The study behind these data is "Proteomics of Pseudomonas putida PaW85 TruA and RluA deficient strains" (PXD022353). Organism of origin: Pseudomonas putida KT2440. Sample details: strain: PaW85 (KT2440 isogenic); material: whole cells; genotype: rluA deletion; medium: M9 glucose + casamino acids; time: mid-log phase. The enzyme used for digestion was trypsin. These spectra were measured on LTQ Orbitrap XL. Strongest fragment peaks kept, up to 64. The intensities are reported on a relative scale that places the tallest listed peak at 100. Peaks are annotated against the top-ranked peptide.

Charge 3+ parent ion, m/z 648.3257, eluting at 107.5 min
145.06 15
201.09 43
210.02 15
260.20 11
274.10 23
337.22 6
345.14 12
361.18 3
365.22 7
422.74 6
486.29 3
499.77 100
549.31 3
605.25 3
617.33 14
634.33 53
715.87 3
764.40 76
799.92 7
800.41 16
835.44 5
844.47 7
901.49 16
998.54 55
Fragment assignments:
* 260.20 = y2
* 486.29 = y4
* 617.33 = y5
* 715.87 = y12++
* 764.40 = y13++
* 799.92 = y14++
* 835.44 = y15++
* 145.06 = b2
* 274.10 = b3
* 345.14 = b4
* 361.18 = b8-NH3++
Suggested sequence: SGEAAPPKMDKVDMPELK
Certainty: strong, 90%
Close rivals: none found
Formula: C83H139N21O28S2
Calculated mass: 1941.9540 Da
Precursor mass error: +0.7 ppm
Source protein: DNA topoisomerase 1 (topA, Q88KZ9)
Protein's organism: Pseudomonas putida
Precursor neutral mass: 1941.955 Da
Stretches of unproven order: S1-G2, P7-D13, P15-E16, L17-K18